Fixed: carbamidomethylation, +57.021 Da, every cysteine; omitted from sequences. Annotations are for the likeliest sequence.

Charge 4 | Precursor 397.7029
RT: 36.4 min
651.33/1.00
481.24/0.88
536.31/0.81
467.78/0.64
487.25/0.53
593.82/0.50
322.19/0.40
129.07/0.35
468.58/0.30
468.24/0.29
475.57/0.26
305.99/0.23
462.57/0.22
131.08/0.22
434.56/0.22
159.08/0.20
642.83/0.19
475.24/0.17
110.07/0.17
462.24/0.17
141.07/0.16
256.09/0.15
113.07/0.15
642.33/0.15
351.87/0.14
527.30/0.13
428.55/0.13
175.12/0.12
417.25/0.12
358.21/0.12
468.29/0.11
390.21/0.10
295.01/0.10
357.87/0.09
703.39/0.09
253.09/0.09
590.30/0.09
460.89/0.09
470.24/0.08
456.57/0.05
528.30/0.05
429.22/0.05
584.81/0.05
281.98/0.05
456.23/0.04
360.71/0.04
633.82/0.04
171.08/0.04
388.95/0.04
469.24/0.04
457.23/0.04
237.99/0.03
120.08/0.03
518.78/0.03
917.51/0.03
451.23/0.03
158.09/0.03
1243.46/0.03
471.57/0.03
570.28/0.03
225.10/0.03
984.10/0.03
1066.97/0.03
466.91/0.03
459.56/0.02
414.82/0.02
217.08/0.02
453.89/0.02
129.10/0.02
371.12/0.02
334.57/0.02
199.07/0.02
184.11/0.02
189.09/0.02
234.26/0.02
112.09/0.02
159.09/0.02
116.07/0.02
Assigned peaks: 451.23 is y4+ | 360.71 is y6++ +IR | 417.25 is y7++ +L | 467.78 is y8++ +T | 536.31 is y9++ +H | 357.87 is y9+++ | 593.82 is y10++ +D | 651.33 is y11++ +D | 434.56 is y11+++ | 468.24 is y12+++ +T | 487.25 is y13+++ +G | 129.07 is b2+ +GA | 590.30 is y5-NH3+ | 703.39 is y6-NH3+ | 917.51 is y8-NH3+ | 527.30 is y9-H2O++ | 584.81 is y10-H2O++ | 642.33 is y11-H2O++ | 642.83 is y11-NH3++ | 158.09 is a3+ | 131.08 is internal-GT-CO | 141.07 is internal-GT-H2O | 159.08 is internal-GT | 189.09 is internal-TD-CO | 199.07 is internal-TD-H2O | 217.08 is internal-TD | 110.07 is immonium H | 112.09 is immonium R-NH3 | 358.21 is y9+++ iso1 | 468.58 is y12+++ iso1
Candidate: GAGTDDHTLIRVM[Oxidation]VS
Match probability: 0.90
Alternatives: none found
Modified residues: oxidation on M13
Chemical formula: C65H110N20O24S
Mass error: +6.4 ppm
Explained intensity: 59%
Cleavages seen: 9 of 14
Protein match: Annexin A5 (ANXA5, P08758)
Position in protein: 261-275
Species: Homo sapiens
Measured neutral mass: 1586.782 Da
Residues whose order the peaks leave open: G1-A2, I10-R11, V12-S15

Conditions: Sample: Homo sapiens. Peptides were fragmented with HCD.